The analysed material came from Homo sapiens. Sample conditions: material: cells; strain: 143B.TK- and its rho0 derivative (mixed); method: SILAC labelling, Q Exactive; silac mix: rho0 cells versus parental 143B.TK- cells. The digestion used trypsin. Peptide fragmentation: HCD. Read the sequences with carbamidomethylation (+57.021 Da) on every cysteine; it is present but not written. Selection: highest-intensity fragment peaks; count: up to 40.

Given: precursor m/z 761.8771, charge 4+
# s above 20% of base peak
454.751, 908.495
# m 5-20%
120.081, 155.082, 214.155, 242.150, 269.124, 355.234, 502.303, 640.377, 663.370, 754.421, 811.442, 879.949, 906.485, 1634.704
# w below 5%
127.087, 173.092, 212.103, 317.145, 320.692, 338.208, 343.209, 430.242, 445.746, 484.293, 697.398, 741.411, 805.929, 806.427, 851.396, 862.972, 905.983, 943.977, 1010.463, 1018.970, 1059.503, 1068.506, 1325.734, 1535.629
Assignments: [(120.081, "imm F"), (127.087, "internal-GP-CO"), (155.082, "internal-GP"), (212.103, "internal-PGG"), (214.155, "a2"), (242.150, "b2"), (269.124, "internal-PGGG"), (320.692, "y6 2+"), (338.208, "b3-NH3"), (343.209, "y3"), (355.234, "b3"), (430.242, "y4"), (445.746, "y10-H2O 2+"), (454.751, "y10 2+"), (484.293, "b4-H2O"), (502.303, "b4"), (640.377, "y6"), (697.398, "y7"), (754.421, "y8"), (811.442, "y9"), (879.949, "y19 2+"), (908.495, "y10"), (943.977, "y21 2+"), (1010.463, "b20-NH3 2+"), (1018.970, "b20 2+"), (1059.503, "b21-H2O 2+"), (1068.506, "b21 2+")]
Suggested sequence: QLLFPAEEDNGAGPPRDGDGVPGGGPLSPAR as its M+1 isotope
Match probability: 90%
Also possible: none found
Modified residues: none
Backbone bonds with an ion: 13 of 30
Species: Homo sapiens
Observed mass: 3043.479 Da (M+1 peak)
Order not fixed by the main ion series: Q1-L2, P5-N10, G11-A12, G13-G20, P26-L27, P29-R31